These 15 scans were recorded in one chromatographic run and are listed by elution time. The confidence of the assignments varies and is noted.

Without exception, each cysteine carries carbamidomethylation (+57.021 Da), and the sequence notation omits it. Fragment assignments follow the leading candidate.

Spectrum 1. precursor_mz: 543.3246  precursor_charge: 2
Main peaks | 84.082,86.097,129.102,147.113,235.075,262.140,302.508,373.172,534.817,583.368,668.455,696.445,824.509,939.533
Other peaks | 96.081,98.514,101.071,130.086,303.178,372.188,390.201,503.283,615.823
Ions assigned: [(147.113, "y1 +K"), (262.140, "y2 +D"), (390.201, "y3 +Q"), (696.445, "b6"), (824.509, "b7 +Q"), (939.533, "b8 +D"), (129.102, "y1-18"), (130.086, "y1-17"), (372.188, "y3-18"), (373.172, "y3-17"), (668.455, "a6"), (534.817, "parent-17^2"), (84.082, "Imm-K-17"), (86.097, "Imm-L/I"), (101.071, "Imm-Q")]
Proposed peptides:
1) ARIKINQDK, probability 0.60
2) ARIKNIQDK, probability 0.10
Two adjacent residues could be the other way round.

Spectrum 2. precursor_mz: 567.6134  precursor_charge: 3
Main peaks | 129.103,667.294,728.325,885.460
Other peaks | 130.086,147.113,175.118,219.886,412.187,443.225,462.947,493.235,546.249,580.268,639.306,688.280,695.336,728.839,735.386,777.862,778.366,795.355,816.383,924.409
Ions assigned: [(147.113, "y1 +K"), (885.460, "y8"), (443.225, "y8^2"), (688.280, "b5"), (816.383, "b6 +K"), (728.325, "b12^2"), (777.862, "b13^2 +V"), (129.103, "y1-18"), (130.086, "y1-17"), (778.366, "b13^2 isotope")]
Proposed peptides:
1) CRENQKPHNYGAVK, probability 0.85
Calculated monoisotopic mass: 1699.8213 Da
Precursor mass error: -1.7 ppm
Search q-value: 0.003
Species: Nasonia vitripennis
Order not fixed by the main ion series: C1-Q5, P7-A12

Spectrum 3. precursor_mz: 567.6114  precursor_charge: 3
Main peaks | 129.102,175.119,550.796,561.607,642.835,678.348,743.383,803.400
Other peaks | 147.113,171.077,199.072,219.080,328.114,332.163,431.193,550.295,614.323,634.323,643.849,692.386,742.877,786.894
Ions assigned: [(175.119, "y1 +R"), (692.386, "y6"), (550.295, "y9^2 +HNR"), (614.323, "y10^2 +Q"), (642.835, "y11^2 +G"), (678.348, "y12^2 +A"), (742.877, "y13^2 +E"), (634.323, "y11-17^2"), (199.072, "b2-18"), (328.114, "b3-18"), (561.607, "parent-18^3"), (550.796, "y9^2 isotope"), (743.383, "y13^2 isotope")]
Proposed peptides:
1) ESEAGQHNRPSVPHR, probability 0.99
Calculated monoisotopic mass: 1699.8139 Da
Precursor mass error: -0.9 ppm
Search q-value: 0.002
Species: Nasonia vitripennis
Order not fixed by the main ion series: E1-S2, H7-R9, P10-H14

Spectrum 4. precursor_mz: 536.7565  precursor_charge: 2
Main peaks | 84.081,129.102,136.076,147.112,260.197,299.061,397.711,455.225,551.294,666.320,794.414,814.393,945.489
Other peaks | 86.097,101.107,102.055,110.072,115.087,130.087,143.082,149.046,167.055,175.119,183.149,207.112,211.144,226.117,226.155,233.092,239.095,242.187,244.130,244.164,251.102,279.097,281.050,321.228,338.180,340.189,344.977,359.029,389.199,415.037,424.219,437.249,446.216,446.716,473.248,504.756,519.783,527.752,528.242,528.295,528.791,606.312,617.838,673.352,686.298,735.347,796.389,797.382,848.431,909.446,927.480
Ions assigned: -
Proposed peptides: none found
Some peaks fit a peptide that may have been co-isolated: KPLEGSSDLK/2 at m/z 537.30, with y1 147.112, b2 226.155, y2 260.197, y6 606.312, y7 735.347, b8 814.393, y8 848.431, b9 927.480, y9 945.489

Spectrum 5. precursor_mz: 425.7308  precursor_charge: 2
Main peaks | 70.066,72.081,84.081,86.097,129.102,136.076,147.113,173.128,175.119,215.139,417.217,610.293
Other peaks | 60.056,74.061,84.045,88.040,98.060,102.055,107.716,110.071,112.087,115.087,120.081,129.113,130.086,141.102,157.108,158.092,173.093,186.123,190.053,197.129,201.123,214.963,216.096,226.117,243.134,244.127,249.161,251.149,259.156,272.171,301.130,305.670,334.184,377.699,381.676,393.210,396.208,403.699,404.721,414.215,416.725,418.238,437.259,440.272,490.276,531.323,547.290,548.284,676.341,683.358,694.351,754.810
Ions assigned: [(175.119, "y1 +R"), (694.351, "y6"), (490.276, "b4"), (676.341, "b6 +AD"), (157.108, "y1-18"), (158.092, "y1-17"), (129.113, "a1"), (416.725, "parent-18^2"), (417.217, "parent-17^2"), (72.081, "Imm-V"), (88.040, "Imm-D"), (112.087, "Imm-R-17"), (120.081, "Imm-F")]
Proposed peptides:
1) RFSVADR, probability 0.45
2) RFSVGER, probability 0.15
3) RSFVGER, probability 0.05
The fragments do not clearly separate these candidates.

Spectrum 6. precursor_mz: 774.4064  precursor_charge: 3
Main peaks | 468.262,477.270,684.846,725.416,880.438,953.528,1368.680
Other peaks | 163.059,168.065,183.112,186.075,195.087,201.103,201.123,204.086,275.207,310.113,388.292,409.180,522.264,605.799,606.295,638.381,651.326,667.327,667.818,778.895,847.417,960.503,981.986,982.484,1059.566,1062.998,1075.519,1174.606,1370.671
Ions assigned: -
Proposed peptides: not identified

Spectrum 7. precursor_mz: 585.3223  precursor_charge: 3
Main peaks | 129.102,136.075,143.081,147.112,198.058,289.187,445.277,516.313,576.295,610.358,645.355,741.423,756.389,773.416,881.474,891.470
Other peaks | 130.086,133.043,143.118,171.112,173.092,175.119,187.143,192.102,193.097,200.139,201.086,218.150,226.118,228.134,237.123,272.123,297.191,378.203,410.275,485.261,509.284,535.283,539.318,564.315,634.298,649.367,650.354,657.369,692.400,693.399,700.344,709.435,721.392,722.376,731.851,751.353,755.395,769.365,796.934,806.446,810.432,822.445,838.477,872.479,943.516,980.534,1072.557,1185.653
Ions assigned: -
Proposed peptides: no peptide assigned
Some peaks fit a peptide that may have been co-isolated: AAEPAKIEAVQEAGVAAK/3 at m/z 584.99, with b2 143.081, y1 147.112, y2 218.150, b3 272.123, y3 289.187, y5 445.277, y6 516.313, y7 645.355, y8 773.416, b8 810.432, y9 872.479, b9 881.474, y10 943.516, b10 980.534, y11 1072.557, y12 1185.653

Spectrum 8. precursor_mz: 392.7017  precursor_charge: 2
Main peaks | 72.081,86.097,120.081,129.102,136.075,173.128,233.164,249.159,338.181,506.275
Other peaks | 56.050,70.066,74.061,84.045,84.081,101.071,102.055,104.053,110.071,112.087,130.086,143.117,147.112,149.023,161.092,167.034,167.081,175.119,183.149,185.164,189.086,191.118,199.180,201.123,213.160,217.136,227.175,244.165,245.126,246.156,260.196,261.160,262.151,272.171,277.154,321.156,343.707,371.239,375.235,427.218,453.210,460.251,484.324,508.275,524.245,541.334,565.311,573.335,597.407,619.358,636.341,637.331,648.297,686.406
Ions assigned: -
Proposed peptides: no confident match

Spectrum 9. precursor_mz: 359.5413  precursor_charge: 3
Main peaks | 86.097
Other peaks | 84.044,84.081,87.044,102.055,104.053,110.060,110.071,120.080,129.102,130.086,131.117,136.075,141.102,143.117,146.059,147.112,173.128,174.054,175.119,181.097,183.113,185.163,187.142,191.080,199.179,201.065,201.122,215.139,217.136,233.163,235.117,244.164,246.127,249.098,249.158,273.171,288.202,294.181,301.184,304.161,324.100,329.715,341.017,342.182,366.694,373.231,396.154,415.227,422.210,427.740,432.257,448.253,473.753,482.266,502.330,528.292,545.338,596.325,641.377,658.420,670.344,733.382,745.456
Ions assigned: -
Proposed peptides: unidentified

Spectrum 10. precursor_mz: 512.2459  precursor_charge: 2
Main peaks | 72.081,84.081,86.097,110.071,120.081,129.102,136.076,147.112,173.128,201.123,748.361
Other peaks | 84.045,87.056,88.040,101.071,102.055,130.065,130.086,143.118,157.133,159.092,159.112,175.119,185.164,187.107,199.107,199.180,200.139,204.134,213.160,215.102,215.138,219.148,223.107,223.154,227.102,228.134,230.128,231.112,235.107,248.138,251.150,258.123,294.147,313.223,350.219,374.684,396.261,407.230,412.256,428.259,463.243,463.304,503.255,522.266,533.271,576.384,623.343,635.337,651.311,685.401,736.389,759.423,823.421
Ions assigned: [(175.119, "y1 +R"), (522.266, "y4 +FAE"), (651.311, "y5 +E"), (748.361, "y6 +P"), (374.684, "y6^2"), (258.123, "b2-18"), (101.071, "a1"), (248.138, "a2"), (84.045, "Imm-E-18"), (102.055, "Imm-E"), (120.081, "Imm-F")]
Proposed peptides:
1) QFPEFAER, probability 0.65

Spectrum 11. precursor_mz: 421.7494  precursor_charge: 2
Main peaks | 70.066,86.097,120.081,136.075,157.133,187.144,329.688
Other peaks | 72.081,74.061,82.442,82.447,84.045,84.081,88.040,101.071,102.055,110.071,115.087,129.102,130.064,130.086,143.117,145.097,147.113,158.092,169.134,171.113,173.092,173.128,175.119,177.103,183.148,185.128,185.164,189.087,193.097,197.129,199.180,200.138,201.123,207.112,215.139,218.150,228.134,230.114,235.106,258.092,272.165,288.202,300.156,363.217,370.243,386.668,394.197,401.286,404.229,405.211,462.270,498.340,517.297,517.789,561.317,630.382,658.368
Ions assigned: [(175.119, "y1 +R"), (288.202, "y2 +I"), (401.286, "y3 +L"), (561.317, "y4 +C"), (658.368, "y5 +P"), (329.688, "y5^2"), (185.128, "b2 +AL"), (158.092, "y1-17"), (157.133, "a2"), (258.092, "int. PC"), (70.066, "Imm-P"), (86.097, "Imm-L/I")]
Proposed peptides:
1) ALPCLIR, probability 0.80

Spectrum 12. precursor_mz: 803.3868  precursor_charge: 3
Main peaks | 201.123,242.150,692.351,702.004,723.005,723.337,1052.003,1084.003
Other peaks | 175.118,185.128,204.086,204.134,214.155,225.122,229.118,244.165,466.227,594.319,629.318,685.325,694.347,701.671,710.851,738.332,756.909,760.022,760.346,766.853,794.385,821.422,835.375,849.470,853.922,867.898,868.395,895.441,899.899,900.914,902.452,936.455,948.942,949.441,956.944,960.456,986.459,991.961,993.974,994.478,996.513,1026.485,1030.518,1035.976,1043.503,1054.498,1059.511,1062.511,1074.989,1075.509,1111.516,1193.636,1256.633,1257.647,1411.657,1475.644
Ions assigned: -
Proposed peptides: unidentified
Some peaks fit a peptide that may have been co-isolated: LAGGSDAQTGQYPYM(+15.99)AAIKFDGK/3 at m/z 802.38, with b2 185.128, y2 204.134, b3 242.150, y4 466.227, b11 986.459, y9 996.513, y11 1256.633

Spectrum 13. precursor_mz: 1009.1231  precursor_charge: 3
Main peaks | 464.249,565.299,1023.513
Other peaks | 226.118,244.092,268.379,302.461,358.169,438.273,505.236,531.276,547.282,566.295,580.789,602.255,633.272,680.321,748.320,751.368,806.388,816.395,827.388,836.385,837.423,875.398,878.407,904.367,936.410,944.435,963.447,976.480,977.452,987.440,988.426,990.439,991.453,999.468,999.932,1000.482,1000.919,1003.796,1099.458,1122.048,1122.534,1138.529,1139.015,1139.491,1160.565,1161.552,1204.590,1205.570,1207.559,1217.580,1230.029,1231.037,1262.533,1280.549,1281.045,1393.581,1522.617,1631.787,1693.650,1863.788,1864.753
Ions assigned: -
Proposed peptides: unassigned
Some peaks fit a peptide that may have been co-isolated: KNDFNESTYYMEGNLGHPVFDTPYGK/3 at m/z 1008.46, with y4 464.249, y5 565.299, y6 680.321, y7 827.388, b8 936.410, y9 1023.513, b10 1262.533, b11 1393.581, b12 1522.617, b16 1863.788

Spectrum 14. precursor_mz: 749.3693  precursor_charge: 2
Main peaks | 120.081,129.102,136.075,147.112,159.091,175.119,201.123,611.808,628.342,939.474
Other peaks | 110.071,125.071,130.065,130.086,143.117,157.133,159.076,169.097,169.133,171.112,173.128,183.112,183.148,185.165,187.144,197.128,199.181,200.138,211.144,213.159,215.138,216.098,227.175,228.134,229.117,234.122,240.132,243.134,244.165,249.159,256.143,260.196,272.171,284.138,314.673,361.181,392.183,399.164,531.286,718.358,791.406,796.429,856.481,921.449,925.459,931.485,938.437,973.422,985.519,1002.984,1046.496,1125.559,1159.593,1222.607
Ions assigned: -
Proposed peptides: none found

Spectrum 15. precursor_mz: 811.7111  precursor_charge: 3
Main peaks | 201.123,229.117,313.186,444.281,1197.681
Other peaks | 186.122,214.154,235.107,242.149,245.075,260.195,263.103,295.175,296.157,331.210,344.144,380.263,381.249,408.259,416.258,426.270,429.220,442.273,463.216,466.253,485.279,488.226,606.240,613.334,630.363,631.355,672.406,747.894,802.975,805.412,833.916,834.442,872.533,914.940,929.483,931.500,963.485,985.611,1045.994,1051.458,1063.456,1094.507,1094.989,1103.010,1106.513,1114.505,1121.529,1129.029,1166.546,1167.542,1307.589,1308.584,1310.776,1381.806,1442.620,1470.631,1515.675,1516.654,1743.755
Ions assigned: -
Proposed peptides: no confident match
Some peaks fit a peptide that may have been co-isolated: QIAIPDLSLPLSLSR/2 at m/z 811.98, with b2 242.149, b3 313.186, b4 426.270, y6 672.406, y9 985.611, y11 1197.681, y12 1310.776, y13 1381.806

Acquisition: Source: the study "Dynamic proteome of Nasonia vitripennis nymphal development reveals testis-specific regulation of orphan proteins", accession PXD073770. The biological source of the sample is Nasonia vitripennis. Digestion enzyme: trypsin. Spectrometer: Q Exactive HF.